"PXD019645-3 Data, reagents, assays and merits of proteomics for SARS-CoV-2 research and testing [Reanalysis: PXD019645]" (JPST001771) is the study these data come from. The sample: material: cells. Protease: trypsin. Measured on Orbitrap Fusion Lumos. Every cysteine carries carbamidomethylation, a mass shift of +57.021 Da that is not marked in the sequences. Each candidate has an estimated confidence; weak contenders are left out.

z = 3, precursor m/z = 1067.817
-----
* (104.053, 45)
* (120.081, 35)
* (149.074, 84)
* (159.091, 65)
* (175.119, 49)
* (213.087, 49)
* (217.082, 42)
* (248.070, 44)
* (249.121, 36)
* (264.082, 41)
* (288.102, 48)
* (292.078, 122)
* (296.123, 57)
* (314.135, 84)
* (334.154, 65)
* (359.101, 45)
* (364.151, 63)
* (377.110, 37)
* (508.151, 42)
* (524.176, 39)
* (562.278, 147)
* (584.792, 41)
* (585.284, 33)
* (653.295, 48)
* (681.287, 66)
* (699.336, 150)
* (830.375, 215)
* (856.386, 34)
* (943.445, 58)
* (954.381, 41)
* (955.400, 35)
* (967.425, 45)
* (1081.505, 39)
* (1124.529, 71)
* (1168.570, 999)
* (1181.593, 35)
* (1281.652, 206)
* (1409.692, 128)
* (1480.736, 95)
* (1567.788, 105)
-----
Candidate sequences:
* MCSEFWLPDTFGYSAQLPQIMHGCGIR	99%
Modifications: only the fixed ones | Theoretical neutral mass: 3200.4340 Da | Matched intensity: 89% | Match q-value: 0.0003 | Observed mass: 3200.429 Da | Residues the ladder does not order: M1-C2, S3-E4, F5-L7, P8-Y13, P18-Q19, G23-I26
Fragment annotation:
-----
* (104.053, 45) [imm. M]
* (120.081, 35) [imm. F]
* (149.074, 84) [unknown]
* (159.091, 65) [imm. W]
* (175.119, 49) [y1]
* (213.087, 49) [int. PD]
* (217.082, 42) [int. SE]
* (248.070, 44) [int. CS]
* (249.121, 36) [int. TF]
* (264.082, 41) [a2]
* (288.102, 48) [unknown]
* (292.078, 122) [b2]
* (296.123, 57) [int. PDT-H2O]
* (314.135, 84) [int. PDT]
* (334.154, 65) [int. FW]
* (359.101, 45) [int. CSE-H2O]
* (364.151, 63) [int. SEF]
* (377.110, 37) [int. CSE]
* (508.151, 42) [b4]
* (524.176, 39) [int. CSEF]
* (562.278, 147) [y5]
* (584.792, 41) [y10++]
* (585.284, 33) [unknown]
* (653.295, 48) [unknown]
* (681.287, 66) [int. PDTFGY]
* (699.336, 150) [y6]
* (830.375, 215) [y7]
* (856.386, 34) [unknown]
* (943.445, 58) [y8]
* (954.381, 41) [b7]
* (955.400, 35) [unknown]
* (967.425, 45) [unknown]
* (1081.505, 39) [unknown]
* (1124.529, 71) [y20++]
* (1168.570, 999) [y10]
* (1181.593, 35) [unknown]
* (1281.652, 206) [y11]
* (1409.692, 128) [y12]
* (1480.736, 95) [y13]
* (1567.788, 105) [y14]
-----